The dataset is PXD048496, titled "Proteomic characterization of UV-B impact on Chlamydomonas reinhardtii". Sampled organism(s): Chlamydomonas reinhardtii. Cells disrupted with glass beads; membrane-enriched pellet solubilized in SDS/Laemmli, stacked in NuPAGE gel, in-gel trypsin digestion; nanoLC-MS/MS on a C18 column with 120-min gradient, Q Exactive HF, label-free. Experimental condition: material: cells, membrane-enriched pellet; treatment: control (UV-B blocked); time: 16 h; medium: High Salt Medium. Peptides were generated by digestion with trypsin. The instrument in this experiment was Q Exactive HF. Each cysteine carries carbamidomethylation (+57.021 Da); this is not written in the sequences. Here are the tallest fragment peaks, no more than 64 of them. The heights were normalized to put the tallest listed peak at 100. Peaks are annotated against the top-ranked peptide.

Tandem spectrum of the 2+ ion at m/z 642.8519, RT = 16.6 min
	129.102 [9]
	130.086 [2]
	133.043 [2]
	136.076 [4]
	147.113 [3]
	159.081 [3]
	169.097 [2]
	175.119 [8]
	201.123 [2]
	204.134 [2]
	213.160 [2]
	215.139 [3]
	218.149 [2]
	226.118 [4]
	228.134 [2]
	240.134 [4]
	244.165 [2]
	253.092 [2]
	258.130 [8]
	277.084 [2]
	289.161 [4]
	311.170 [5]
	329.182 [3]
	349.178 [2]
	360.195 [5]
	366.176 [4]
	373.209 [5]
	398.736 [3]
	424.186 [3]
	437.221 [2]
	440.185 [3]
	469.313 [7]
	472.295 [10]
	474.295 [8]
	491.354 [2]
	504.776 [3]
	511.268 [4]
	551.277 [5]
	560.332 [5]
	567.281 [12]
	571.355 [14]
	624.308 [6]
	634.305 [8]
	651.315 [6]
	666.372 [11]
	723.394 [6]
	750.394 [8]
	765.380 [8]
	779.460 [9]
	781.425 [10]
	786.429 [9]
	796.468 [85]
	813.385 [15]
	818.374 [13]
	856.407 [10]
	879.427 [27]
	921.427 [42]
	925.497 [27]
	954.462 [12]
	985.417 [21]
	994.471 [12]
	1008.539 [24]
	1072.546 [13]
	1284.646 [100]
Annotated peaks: y1 (175.119) | y5 (571.355) | y7 (796.468) | y7++ (398.736) | y9 (1072.546) | b2 (213.160) | b3 (360.195) | y9-CH4SO (1008.539)
ID: LVM[Oxidation]EPQPVTVR [99%]
Modified residues: oxidation on M3; Molecular formula: C56H97N15O17S; Mass error: -1.2 ppm; Backbone bonds with an ion: 5 of 10; Source protein: Pherophorin domain-containing protein (CHLRE_17g705500v5, A0A2K3CP83); Stretches of unproven order: L1-V2, P5-Q6, P7-V10